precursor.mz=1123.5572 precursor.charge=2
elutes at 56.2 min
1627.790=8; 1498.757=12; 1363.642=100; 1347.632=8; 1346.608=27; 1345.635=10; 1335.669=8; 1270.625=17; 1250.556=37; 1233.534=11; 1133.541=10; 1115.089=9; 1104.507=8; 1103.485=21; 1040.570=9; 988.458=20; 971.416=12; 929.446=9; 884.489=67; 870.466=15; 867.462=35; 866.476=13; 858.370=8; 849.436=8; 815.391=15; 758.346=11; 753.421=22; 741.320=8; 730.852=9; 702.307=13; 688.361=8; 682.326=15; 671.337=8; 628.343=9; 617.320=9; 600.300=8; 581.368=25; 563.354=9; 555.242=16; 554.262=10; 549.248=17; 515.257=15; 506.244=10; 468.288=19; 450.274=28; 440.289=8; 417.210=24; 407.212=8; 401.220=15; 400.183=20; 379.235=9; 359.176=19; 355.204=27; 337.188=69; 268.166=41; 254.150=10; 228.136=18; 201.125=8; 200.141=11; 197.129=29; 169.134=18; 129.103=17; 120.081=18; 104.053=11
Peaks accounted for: {"401.220": "y3 +PER", "515.257": "y4 +N", "628.343": "y5 +L", "870.466": "y7 +EI", "1040.570": "y9 +AV", "1270.625": "y11 +DD", "1498.757": "y13 +DI", "1627.790": "y14 +E", "228.136": "b2 +NL", "359.176": "b3 +M", "506.244": "b4 +F", "200.141": "a2", "104.053": "imm(M)", "120.081": "imm(F)"}
Likeliest peptide: NLMFLEDIDDAVEILNPER [firm, 99%]
Modifications: none
Chemical formula: C98H156N24O34S
Calculated monoisotopic mass: 2245.0936 Da
Matched intensity: 16%
Backbone bonds with an ion: 11 of 18
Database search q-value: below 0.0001
From protein: Conserved hypothetical Archael protein (MMP0010, Q6M1A6)
Residues: 56-74
Species: Methanococcus maripaludis
Neutral mass: 2245.100 Da
Order not fixed by the main ion series: N1-L2, D7-I8, A11-V12, E13-I14, P17-R19

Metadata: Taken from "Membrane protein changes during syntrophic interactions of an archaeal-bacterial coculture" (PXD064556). Species listed for the study: Nitratidesulfovibrio vulgaris str. Hildenborough and Methanococcus maripaludis S2. The protease used was trypsin. For these measurements the instrument was Orbitrap Exploris 480 and fragmentation was done by HCD.